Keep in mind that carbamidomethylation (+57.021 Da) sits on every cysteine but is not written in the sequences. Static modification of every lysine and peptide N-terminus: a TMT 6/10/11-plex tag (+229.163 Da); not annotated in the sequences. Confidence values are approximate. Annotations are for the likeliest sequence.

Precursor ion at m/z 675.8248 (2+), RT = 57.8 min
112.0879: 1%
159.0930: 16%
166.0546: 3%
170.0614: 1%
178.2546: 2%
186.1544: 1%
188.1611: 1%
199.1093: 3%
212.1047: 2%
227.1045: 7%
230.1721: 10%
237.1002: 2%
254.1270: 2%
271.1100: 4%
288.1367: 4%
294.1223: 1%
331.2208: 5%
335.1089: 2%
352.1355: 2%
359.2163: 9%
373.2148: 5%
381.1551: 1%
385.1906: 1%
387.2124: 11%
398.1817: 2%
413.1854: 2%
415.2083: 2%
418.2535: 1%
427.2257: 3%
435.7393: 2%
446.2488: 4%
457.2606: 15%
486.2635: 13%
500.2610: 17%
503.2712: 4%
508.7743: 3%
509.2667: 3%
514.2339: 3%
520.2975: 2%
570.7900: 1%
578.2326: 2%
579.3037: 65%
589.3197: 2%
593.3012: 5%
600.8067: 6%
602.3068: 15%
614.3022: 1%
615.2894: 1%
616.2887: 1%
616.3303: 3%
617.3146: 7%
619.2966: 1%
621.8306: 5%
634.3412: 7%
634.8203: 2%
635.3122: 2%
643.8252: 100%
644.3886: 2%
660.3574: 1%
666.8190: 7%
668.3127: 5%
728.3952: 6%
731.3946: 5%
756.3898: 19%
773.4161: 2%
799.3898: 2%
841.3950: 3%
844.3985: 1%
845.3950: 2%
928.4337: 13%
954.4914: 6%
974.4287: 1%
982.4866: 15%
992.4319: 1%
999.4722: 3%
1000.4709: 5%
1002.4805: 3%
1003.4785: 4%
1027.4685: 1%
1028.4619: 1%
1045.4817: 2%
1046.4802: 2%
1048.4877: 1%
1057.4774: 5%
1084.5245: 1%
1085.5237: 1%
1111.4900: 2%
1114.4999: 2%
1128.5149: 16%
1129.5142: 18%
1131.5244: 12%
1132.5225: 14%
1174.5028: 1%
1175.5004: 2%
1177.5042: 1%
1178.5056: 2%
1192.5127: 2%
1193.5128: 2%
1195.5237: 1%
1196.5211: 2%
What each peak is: 166.0546 y1 +M[Oxidation]; 352.1355 y2 +W; 578.2326 y4 +PE; 992.4319 y8; 359.2163 b1 +E; 446.2488 b2 +S; 503.2712 b3 +G; 617.3146 b4 +N; 773.4161 b5 +R; 387.2124 b5++; 435.7393 b6++ +P; 500.2610 b7++ +E; 593.3012 b8++ +W; 288.1367 y2-CH4SO; 514.2339 y4-CH4SO; 928.4337 y8-CH4SO; 974.4287 y8-H2O; 756.3898 b5-NH3; 427.2257 b6-NH3++; 982.4866 b7-NH3; 331.2208 a1; 418.2535 a2; 589.3197 a4; 643.8252 precursor-CH4SO++; 666.8190 precursor-H2O++; 413.1854 int. PEW; 415.2083 int. SGNR; 112.0879 imm R-NH3; 159.0930 imm W; 230.1721 intact tag
Call: ESGNRPEWM[Oxidation]
ID confidence: almost certain, 98%
Other contenders: none in contention
PTMs: oxidation on M9
Molecular formula: C54[13C]4H88N15[15N]O19S
Precursor error: +8.4 ppm
Backbone bonds with an ion: 8 of 8
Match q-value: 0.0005
Protein: DNA-directed RNA polymerase subunit beta' (rpoC, Q250N9)
Residues: 224-232
Taxon: Desulfitobacterium hafniense
Measured neutral mass: 1349.635 Da
Cleavage: one end was not made by the enzyme

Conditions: The sample was prepared from Desulfitobacterium hafniense DCB-2. Conditions of this sample: strain: DCB-2; material: cells; extract: OFF-Gel peptide fraction; fraction: 02. The sample was digested using trypsin. Tandem mass spectra were obtained on Orbitrap Fusion Lumos by means of HCD fragmentation.